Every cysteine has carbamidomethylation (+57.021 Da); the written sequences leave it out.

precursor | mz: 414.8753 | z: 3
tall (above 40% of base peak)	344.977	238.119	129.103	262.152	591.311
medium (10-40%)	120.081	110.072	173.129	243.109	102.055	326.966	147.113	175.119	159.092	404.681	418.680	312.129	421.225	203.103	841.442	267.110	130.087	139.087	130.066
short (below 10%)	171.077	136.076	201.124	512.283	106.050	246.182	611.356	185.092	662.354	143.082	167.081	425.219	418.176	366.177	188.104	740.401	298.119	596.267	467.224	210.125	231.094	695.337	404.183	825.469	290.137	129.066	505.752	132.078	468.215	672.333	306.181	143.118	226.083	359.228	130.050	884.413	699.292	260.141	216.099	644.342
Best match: NTWTEVHEVK
Probability: 99%
Runners-up: none found
Modifications: none | Error: +0.0 ppm | Bonds covered: 7 of 9 | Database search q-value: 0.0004
Interpreted peaks:
147.113  y1
246.182  y2
512.283  y4
611.356  y5
306.181  y5(2+)
740.401  y6
841.442  y7
421.225  y7(2+)
216.099  b2
129.103  y1-H2O
130.087  y1-NH3
505.752  y8-NH3(2+)
188.104  a2
102.055  immonium E
110.072  immonium H
159.092  immonium W

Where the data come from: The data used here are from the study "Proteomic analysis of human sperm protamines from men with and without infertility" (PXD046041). The sample derives from Homo sapiens. The sample: material: sperm; extract: acid-extracted protamines, gel bands of protamine 1 and 2. The protease here was trypsin. Acquisition was done on Orbitrap Fusion Lumos.